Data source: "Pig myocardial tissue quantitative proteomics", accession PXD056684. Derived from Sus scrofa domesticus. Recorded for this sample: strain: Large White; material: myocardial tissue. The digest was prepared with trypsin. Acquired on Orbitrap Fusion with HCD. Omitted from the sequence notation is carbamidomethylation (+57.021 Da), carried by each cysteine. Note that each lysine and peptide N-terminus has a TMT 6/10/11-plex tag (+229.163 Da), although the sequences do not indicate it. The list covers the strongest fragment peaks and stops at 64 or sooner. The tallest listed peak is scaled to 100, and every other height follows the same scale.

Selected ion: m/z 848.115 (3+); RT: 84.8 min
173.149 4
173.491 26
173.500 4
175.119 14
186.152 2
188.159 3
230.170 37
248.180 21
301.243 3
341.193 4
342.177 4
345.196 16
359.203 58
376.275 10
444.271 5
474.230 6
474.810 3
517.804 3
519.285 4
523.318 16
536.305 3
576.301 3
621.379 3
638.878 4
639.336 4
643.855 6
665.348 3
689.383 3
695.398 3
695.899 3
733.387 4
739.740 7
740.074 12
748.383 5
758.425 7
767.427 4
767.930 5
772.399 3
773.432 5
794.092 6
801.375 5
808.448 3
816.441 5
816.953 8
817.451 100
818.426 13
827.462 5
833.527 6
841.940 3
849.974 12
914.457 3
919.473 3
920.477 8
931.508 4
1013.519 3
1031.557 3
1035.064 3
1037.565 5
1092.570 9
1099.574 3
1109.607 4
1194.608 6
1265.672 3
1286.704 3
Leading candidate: N(deam)GKYDLDFKSPDDPSR 65% / none of these 35%
Assignments:
173.149 4 ?
173.491 26 ?
173.500 4 ?
175.119 14 y1
186.152 2 ?
188.159 3 ?
230.170 37 whole tag
248.180 21 ?
301.243 3 ?
341.193 4 y3-H2O
342.177 4 y3-NH3
345.196 16 b1
359.203 58 y3
376.275 10 ?
444.271 5 ?
474.230 6 y4
474.810 3 ?
517.804 3 ?
519.285 4 b5^2
523.318 16 ?
536.305 3 ?
576.301 3 ?
621.379 3 ?
638.878 4 ?
639.336 4 y9^2
643.855 6 ?
665.348 3 ?
689.383 3 ?
695.398 3 ?
695.899 3 ?
733.387 4 y15^3
739.740 7 ?
740.074 12 ?
748.383 5 ?
758.425 7 ?
767.427 4 ?
767.930 5 ?
772.399 3 ?
773.432 5 ?
794.092 6 ?
801.375 5 ?
808.448 3 ?
816.441 5 ?
816.953 8 ?
817.451 100 ?
818.426 13 ?
827.462 5 ?
833.527 6 ?
841.940 3 ?
849.974 12 ?
914.457 3 ?
919.473 3 ?
920.477 8 ?
931.508 4 ?
1013.519 3 ?
1031.557 3 ?
1035.064 3 b12^2
1037.565 5 b5
1092.570 9 b13^2
1099.574 3 y15^2
1109.607 4 ?
1194.608 6 ?
1265.672 3 b7
1286.704 3 ?